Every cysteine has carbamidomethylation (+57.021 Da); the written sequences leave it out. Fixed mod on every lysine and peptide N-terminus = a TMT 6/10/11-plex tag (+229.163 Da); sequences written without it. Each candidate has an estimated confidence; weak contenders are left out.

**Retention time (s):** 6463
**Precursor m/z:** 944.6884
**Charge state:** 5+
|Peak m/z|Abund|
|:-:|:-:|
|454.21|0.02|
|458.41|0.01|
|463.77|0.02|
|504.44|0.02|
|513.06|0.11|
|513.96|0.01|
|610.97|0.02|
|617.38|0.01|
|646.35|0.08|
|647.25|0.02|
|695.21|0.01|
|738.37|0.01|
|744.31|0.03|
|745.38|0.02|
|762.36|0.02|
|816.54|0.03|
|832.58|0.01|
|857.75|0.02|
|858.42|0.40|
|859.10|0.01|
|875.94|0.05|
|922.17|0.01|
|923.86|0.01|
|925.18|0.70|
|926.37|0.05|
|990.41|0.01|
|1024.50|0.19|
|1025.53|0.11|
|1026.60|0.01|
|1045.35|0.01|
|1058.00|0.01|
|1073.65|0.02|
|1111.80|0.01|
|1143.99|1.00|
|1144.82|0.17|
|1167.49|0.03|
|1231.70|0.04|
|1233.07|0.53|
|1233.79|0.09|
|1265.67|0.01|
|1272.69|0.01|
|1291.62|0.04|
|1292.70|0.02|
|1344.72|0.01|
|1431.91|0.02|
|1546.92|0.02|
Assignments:
m/z 513.06: b8++
m/z 646.35: b11++
m/z 744.31: b6-H2O+
m/z 816.54: y12++
m/z 925.18: b7+
m/z 926.37: b7+ isotope
m/z 1024.50: b8+
m/z 1025.53: b8+ isotope
m/z 1143.99: y26+++
m/z 1167.49: y27+++
m/z 1233.07: y29+++
m/z 1291.62: b11+
m/z 1292.70: b11+ isotope
m/z 1431.91: b23++
Suggested sequence: GSESATYVPVAPPTPAWQPEIKPEPAWHDQDETSSVK
ID confidence: good, 90%
PTMs: only the fixed ones
Calculated monoisotopic mass: 4718.4113 Da
Bond coverage: 6 of 36
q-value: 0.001
From protein: La-related protein 1 (LARP1, Q6PKG0)
Protein positions: 290-326
Species: Homo sapiens
Order taken from the database: G1-Y7, P9-V10, P12-P23, E24-P25, A26-K37

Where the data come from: The material is from Homo sapiens. The sample: fraction: 2. Proteins were digested with trypsin. Instrument: Orbitrap Fusion Lumos, CID. Expect fragment mass errors of up to 0.5 m/z.